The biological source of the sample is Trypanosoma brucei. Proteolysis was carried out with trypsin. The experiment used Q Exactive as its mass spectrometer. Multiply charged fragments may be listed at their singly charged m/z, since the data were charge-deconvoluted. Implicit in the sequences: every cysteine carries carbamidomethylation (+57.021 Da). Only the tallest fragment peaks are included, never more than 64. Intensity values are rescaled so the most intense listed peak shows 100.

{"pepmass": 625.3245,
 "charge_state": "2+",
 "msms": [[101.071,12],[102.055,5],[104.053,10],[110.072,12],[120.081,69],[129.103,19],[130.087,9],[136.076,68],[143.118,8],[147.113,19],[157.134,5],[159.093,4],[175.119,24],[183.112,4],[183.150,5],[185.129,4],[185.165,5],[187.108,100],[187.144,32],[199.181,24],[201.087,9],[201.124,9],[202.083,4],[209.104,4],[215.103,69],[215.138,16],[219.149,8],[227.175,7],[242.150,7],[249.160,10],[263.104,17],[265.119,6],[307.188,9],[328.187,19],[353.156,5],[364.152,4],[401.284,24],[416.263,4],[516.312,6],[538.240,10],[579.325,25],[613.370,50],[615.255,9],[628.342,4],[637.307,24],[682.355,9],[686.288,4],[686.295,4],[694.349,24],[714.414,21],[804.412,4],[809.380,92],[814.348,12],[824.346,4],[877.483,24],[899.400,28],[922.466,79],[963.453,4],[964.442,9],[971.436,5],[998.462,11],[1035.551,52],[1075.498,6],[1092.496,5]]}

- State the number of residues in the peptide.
  Length: 11 residues.

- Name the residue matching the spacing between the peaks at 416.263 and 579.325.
  Difference 163.062, in line with tyrosine (Y) (residue mass 163.063).

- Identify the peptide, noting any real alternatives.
  DVLLDDYAGLR (prob. 0.99)

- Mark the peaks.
  136.08,immonium Y
175.12,y1+
187.11,a2+
199.18,internal-LL-CO
215.10,b2+
227.18,internal-LL
242.15,internal-AGL
328.19,b3+
416.26,y4+
579.33,y5+
694.35,y6+
809.38,y7+
922.47,y8+
1035.55,y9+

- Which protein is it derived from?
  Retrotransposon hot spot (RHS) protein, putative (3B10.140, D7SGA3), residues 70 to 80; it is shared, with other genes numbering 2.